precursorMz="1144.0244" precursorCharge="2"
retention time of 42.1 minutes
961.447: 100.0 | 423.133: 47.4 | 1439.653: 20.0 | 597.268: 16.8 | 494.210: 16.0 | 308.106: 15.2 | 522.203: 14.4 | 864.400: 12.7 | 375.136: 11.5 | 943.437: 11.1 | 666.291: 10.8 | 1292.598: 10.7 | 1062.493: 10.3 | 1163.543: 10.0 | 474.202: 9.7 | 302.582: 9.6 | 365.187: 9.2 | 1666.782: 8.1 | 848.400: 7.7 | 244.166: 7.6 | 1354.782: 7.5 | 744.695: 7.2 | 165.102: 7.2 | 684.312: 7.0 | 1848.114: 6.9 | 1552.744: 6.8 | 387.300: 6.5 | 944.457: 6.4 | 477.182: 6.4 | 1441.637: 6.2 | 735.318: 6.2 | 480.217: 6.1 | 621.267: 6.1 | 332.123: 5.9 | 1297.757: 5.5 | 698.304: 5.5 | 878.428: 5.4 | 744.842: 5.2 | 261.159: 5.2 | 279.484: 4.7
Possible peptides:
1) FC(cam)DVVNIFETTPPTWDSMK (confidence 0.99)
Modifications: carbamidomethylation on C2
Theoretical neutral mass: 2286.0337 Da
Mass error: +0.2 ppm
Backbone bonds with an ion: 14 of 18
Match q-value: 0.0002
Protein match: Alpha-galactosidase (BN1205_058220, B9QIJ3)
Taxon: Toxoplasma gondii
Labelled peaks: 365.19 -> y3; 480.22 -> y4; 666.29 -> y5; 864.40 -> y7; 961.45 -> y8; 1062.49 -> y9; 1163.54 -> y10; 1292.60 -> y11; 1439.65 -> y12; 1552.74 -> y13; 1666.78 -> y14; 308.11 -> b2; 423.13 -> b3; 522.20 -> b4; 621.27 -> b5; 735.32 -> b6; 848.40 -> b7; 943.44 -> y8-H2O; 494.21 -> a4; 261.16 -> internal IF; 375.14 -> internal C(cam)DV; 474.20 -> internal C(cam)DVV; 597.27 -> internal PPTWD

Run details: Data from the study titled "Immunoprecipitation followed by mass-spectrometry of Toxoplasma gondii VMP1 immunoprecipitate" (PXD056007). This one is from Toxoplasma gondii RH. Conditions of this sample: strain: RH TIR1; material: tachyzoites grown in human foreskin fibroblasts; genotype: VMP1 auxin-inducible degron, HA-tagged; treatment: no auxin (IAA); time: 48 h post-infection; extract: anti-HA immunoprecipitate. Proteins were digested with trypsin. Spectra were recorded on Q Exactive HF using HCD fragmentation.